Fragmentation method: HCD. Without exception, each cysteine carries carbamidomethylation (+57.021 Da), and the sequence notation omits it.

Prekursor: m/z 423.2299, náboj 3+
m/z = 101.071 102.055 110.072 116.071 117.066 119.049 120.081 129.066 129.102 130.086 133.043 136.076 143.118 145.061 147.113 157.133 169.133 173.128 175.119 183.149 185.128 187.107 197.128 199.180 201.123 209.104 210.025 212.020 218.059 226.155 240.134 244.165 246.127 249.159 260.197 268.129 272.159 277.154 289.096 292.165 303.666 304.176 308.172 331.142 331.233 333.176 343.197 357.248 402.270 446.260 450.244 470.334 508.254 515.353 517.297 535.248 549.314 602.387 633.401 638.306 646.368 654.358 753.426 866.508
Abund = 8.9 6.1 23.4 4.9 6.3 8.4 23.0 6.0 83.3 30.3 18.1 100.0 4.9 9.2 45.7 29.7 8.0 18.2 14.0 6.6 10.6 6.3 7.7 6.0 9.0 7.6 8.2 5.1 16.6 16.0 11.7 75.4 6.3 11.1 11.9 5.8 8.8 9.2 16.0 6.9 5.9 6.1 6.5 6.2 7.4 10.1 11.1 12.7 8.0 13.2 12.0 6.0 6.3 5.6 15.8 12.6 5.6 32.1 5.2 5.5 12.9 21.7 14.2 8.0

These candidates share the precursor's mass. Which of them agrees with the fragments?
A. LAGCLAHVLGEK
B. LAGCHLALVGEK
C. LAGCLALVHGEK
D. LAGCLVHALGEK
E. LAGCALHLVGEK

D, peptide LAGCLVHALGEK.

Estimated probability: 0.90
Fragment ions: y1 = 147.113, y3 = 333.176, y4 = 446.260, y5 = 517.297, y6 = 654.358, y7 = 753.426, y8 = 866.508, b2 = 185.128, y1-H2O = 129.102, y1-NH3 = 130.086, a2 = 157.133, internal-AGC = 289.096, internal-VHA = 308.172, internal-GCL = 331.142, Imm-E = 102.055, Imm-H = 110.072, Imm-C(cam) = 133.043